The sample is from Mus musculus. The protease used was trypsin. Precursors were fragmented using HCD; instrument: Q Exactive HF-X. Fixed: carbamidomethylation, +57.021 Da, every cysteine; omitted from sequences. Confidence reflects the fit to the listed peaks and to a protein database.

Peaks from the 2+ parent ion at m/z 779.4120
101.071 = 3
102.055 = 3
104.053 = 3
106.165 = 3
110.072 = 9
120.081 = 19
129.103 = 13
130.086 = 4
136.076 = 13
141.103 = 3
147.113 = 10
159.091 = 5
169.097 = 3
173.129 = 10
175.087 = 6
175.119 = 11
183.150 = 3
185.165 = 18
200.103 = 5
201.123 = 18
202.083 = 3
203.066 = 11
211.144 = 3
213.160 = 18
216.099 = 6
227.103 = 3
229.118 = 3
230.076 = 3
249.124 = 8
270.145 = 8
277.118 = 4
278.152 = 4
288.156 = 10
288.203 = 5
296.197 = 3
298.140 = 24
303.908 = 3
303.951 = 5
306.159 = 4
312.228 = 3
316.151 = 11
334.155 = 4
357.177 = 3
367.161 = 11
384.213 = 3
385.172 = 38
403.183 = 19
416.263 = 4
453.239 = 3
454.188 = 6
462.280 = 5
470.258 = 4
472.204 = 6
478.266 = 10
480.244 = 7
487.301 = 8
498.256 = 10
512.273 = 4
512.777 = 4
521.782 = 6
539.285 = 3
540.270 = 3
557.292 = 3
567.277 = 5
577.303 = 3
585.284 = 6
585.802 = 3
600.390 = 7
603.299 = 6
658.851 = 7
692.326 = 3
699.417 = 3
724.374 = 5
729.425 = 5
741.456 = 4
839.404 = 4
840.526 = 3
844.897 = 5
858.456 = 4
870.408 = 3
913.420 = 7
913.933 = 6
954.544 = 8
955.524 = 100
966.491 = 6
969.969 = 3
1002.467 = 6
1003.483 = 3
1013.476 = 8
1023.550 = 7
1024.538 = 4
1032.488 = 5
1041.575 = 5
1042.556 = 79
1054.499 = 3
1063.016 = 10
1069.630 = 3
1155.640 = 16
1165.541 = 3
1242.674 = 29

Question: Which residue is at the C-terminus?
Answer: That is arginine (R).

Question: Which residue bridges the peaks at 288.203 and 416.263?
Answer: The step is 128.060; glutamine (Q) has residue mass 128.059 and matches it.

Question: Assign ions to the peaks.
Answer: 101.071 imm. Q, 102.055 imm. E, 173.129 int. SI-CO, 175.119 y1, 200.103 int. AQ, 201.123 int. SI, 203.066 b2, 227.103 int. PE, 288.156 a3, 288.203 y2, 298.140 b3-H2O, 316.151 b3, 385.172 b4-H2O, 403.183 b4, 416.263 y3, 478.266 y8 2+, 487.301 y4, 498.256 b5-H2O, 512.777 y9-H2O 2+, 521.782 y9 2+, 540.270 int. PEQ[Deamidated]LA, 585.284 b6-H2O, 600.390 y5, 603.299 b6, 729.425 y6, 955.524 y8, 1024.538 y9-H2O, 1042.556 y9, 1054.499 b10-NH3, 1155.640 y10, 1242.674 y11

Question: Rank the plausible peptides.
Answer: DSISLSPEQ[Deamidated]LAQLR (secure, 99%)

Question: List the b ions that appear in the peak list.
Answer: b2, b3, b4 and b6.

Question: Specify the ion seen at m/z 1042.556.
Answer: The peak at m/z 1042.556 is the ion y9, which here means the last 9 residues (SPEQLAQLR), charge 1+.